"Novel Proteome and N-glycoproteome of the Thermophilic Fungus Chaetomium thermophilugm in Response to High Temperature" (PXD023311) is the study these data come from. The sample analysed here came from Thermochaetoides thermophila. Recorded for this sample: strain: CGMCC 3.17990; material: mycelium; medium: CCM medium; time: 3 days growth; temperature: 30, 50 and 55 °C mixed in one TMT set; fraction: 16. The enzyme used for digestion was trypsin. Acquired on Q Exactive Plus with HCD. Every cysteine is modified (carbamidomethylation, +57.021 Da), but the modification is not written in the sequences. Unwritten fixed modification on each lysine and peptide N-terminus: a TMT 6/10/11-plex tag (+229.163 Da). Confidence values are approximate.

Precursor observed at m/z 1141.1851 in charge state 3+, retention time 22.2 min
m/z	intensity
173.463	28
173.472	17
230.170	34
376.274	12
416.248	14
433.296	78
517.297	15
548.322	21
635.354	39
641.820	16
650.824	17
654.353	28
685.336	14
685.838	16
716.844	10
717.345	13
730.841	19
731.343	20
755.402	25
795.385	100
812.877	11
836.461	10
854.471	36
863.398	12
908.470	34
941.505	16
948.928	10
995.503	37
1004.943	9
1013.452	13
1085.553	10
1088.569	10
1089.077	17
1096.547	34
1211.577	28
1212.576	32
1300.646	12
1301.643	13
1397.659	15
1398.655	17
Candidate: WTHTVSGSTNCYTGNEWDTSICSDGK
How sure: 0.99
Modified residues: only the fixed ones
Calculated mass: 3420.5393 Da
Mass error: -1.7 ppm
Intensity explained: 80%
Source protein: Glucanase (CTHT_0031000, G0S477)
Taxon: Chaetomium thermophilum
Measured neutral mass: 3420.533 Da
Order taken from the database: G7-S8, T9-N10, Y12-E16
What each peak is: {"230.170": "tag ion", "376.274": "y1", "416.248": "b1", "433.296": "y2", "517.297": "b2", "548.322": "y3", "635.354": "y4", "641.820": "b10-H2O++", "650.824": "b10++", "654.353": "b3", "730.841": "b11++", "731.343": "b11++ 13C", "755.402": "b4", "795.385": "y5", "836.461": "b5-H2O", "854.471": "b5", "908.470": "y6", "941.505": "b6", "995.503": "y7", "1085.553": "b8", "1096.547": "y8", "1211.577": "y9", "1212.576": "y9 13C", "1300.646": "b10", "1301.643": "b10 13C", "1397.659": "y10", "1398.655": "y10 13C"}